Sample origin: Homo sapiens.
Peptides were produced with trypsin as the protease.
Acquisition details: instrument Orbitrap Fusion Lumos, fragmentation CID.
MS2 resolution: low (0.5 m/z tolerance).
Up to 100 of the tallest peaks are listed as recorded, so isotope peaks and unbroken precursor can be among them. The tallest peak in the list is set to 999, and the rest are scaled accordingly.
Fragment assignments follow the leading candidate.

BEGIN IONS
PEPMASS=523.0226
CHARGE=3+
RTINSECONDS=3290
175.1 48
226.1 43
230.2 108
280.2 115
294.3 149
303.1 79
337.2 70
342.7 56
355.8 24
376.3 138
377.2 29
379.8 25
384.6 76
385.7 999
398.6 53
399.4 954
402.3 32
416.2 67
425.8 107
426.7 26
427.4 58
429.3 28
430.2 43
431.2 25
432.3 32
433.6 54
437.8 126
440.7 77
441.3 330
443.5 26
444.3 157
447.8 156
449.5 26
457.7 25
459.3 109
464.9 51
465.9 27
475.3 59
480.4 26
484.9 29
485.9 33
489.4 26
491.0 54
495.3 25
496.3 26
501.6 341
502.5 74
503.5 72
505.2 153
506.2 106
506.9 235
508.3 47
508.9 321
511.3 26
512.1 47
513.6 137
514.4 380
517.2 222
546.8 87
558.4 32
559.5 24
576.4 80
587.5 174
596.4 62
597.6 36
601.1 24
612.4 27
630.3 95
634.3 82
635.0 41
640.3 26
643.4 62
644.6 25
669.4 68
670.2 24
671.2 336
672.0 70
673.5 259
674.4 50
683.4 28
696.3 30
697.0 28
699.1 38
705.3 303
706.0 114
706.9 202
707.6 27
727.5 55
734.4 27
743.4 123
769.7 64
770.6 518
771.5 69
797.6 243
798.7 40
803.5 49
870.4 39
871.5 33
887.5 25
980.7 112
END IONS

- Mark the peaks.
  376.3 -> y1 +K(tmt), 475.3 -> y2 +V, 576.4 -> y3 +T, 673.5 -> y4 +P, 770.6 -> y5 +P, 385.7 -> y5(2+), 980.7 -> y7 +PL, 587.5 -> b1 +(tmt)-K(tmt), 294.3 -> b1(2+), 797.6 -> b3 +PL, 399.4 -> b3(2+), 447.8 -> b4(2+) +P, 546.8 -> b6(2+) +PT, 596.4 -> b7(2+) +V, 558.4 -> y3-18, 769.7 -> a3, 517.2 -> precursor-18(3+), 377.2 -> y1+i, 674.4 -> y4+i, 771.5 -> y5+i, 798.7 -> b3+i

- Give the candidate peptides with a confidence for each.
  (tmt)-K(tmt)PLPPTVK(tmt) [99%]

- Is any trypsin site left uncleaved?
  None present.

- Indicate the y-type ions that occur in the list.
  y1, y2, y3, y4, y5 and y7.